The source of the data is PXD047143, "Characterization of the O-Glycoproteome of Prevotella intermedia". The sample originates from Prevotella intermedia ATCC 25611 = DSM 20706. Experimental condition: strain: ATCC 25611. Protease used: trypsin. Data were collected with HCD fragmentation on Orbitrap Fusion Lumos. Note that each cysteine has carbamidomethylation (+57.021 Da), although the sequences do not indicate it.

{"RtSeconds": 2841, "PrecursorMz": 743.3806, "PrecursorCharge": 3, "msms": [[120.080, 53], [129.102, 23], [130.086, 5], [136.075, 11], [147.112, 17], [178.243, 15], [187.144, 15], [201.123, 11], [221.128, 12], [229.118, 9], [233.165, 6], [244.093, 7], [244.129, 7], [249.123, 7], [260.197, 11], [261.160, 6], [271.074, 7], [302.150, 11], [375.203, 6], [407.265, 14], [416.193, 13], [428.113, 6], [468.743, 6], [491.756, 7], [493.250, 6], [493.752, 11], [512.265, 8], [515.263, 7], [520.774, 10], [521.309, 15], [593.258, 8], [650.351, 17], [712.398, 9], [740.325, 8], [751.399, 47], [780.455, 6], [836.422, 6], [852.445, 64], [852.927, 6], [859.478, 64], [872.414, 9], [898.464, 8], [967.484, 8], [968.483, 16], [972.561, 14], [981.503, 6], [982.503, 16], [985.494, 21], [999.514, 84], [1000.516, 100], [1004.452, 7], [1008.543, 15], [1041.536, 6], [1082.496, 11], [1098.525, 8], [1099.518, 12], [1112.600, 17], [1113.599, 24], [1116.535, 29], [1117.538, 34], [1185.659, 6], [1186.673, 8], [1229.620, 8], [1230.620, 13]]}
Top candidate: IDKLNQADSMIFTTENFLK (confidence 0.99)
Modifications: none; Elemental formula: C99H158N24O32S; Theoretical neutral mass: 2227.1195 Da; Share of listed intensity explained: 64%; Cleavages seen: 13 of 18; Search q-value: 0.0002; Measured neutral mass: 2227.120 Da; Residues whose order the peaks leave open: I1-D2, K3-Q6, A7-D8
Ions assigned: 147.112 (y1 +K) | 260.197 (y2 +L) | 407.265 (y3 +F) | 521.309 (y4 +N) | 261.160 (y4++) | 650.351 (y5 +E) | 751.399 (y6 +T) | 852.445 (y7 +T) | 999.514 (y8 +F) | 1112.600 (y9 +I) | 1000.516 (y17++) | 229.118 (b2 +ID) | 712.398 (b6) | 898.464 (b8 +AD) | 985.494 (b9 +S) | 493.250 (b9++) | 1116.535 (b10 +M) | 1229.620 (b11 +I) | 129.102 (y1-H2O) | 130.086 (y1-NH3) | 981.503 (y8-H2O) | 967.484 (b9-H2O) | 1098.525 (b10-H2O) | 1099.518 (b10-NH3) | 201.123 (a2) | 221.128 (internal FT-CO) | 244.093 (internal EN) | 244.129 (internal DK) | 249.123 (internal FT) | 375.203 (internal NFL) | 120.080 (imm(F)) | 1117.538 (b10 iso1)